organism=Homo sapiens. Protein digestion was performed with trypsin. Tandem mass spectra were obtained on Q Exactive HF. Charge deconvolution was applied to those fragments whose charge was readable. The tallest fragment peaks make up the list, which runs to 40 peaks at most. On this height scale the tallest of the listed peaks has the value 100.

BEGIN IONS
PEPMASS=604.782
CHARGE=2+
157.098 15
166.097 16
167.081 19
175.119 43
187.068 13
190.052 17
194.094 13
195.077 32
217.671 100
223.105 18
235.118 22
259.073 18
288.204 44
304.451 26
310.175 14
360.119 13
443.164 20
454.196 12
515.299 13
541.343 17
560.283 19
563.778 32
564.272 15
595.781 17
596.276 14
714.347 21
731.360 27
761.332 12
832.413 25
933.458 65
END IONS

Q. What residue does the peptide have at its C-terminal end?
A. Arginine (R)

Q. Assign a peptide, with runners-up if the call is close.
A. QM(ox)TTQGEELR
Conf.: confident

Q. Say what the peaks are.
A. 933.458: y8; 288.204: y2; 175.119: y1; 731.360: y6; 832.413: y7; 714.347: y6-17; 259.073: b2-17; 595.781: parent-18^2; 596.276: parent-17^2; 360.119: b3-17

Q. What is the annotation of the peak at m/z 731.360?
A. That's y6 at m/z 731.360, in other words the last 6 residues (QGEELR), charge 1+.

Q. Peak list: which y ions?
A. y1, y2, y6, y7 and y8.

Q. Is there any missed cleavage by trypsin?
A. Missed cleavages: none.

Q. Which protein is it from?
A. Golgin subfamily A member 4 (GOLGA4, Q13439), residues 393 to 402.